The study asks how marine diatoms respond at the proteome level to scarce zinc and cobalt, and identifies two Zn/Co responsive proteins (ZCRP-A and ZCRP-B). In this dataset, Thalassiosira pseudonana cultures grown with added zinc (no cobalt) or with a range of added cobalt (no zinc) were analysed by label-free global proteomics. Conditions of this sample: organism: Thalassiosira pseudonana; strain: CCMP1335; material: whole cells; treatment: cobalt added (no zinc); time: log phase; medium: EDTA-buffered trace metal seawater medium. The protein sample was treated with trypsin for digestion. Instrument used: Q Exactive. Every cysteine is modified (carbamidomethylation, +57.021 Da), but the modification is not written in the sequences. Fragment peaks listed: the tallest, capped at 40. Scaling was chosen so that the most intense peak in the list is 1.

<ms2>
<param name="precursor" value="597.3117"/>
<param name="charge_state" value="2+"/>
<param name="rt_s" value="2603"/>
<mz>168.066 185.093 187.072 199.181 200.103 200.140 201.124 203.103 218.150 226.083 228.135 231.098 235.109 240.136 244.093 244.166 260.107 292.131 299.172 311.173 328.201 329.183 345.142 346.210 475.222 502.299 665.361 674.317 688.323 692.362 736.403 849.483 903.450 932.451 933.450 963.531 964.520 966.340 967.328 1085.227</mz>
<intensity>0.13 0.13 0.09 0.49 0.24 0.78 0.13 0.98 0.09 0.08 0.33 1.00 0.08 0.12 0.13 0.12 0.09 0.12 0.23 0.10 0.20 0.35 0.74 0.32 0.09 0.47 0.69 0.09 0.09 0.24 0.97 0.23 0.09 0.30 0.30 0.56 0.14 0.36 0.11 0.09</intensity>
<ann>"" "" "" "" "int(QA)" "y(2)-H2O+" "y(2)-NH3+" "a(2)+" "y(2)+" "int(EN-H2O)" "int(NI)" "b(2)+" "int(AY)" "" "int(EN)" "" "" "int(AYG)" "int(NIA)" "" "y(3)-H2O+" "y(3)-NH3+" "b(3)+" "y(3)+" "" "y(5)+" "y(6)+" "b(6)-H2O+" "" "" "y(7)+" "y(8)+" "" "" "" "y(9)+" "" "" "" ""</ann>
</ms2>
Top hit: TENIAYGVQAK
ID confidence: confident
PTMs: none | Calculated monoisotopic mass: 1192.6088 Da | Precursor error: +0.0 ppm | From protein: Beta subunit of tetrameric clathrin adaptor complex AP1 (APB1, B8C7W7) | Precursor neutral mass: 1192.609 Da